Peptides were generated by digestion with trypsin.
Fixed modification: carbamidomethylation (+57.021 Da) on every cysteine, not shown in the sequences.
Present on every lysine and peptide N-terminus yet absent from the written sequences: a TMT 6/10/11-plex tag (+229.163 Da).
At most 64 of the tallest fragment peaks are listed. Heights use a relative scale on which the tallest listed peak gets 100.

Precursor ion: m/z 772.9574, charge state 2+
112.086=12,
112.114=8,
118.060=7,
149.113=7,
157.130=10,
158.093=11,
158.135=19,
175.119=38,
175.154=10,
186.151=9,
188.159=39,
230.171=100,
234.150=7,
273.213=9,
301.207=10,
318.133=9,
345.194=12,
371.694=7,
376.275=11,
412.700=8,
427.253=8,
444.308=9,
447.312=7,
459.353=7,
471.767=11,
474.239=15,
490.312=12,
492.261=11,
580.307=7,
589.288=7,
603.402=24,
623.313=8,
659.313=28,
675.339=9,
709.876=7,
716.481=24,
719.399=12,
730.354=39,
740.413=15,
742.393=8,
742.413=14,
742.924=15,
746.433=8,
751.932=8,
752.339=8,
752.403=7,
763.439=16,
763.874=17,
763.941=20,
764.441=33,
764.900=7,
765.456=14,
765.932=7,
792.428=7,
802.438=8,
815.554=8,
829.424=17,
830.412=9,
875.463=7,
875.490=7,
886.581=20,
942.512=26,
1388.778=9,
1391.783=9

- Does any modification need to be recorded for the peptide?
  The answer is no.

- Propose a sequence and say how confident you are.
  * DENAAVIINK (almost certain, 99%)

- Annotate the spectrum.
  230.171 is tag ion, 730.354 is b5, 764.441 is p-NH3²⁺, 659.313 is b4, 942.512 is b7, 716.481 is y4, 603.402 is y3, 763.941 is p-H2O²⁺, 886.581 is y6, 829.424 is b6, 474.239 is b2, 345.194 is b1, 490.312 is y2, 376.275 is y1, 815.554 is y5

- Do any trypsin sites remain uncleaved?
  The peptide contains none.

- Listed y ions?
  y1, y2, y3, y4, y5 and y6.

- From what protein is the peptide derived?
  Large ribosomal subunit protein uL14c (rpl14, A0A0S2ICW7, Haematococcus lacustris), residues 77 to 86.

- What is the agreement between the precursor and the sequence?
  The m/z should be 772.9561 in theory, so the error is +1.7 ppm.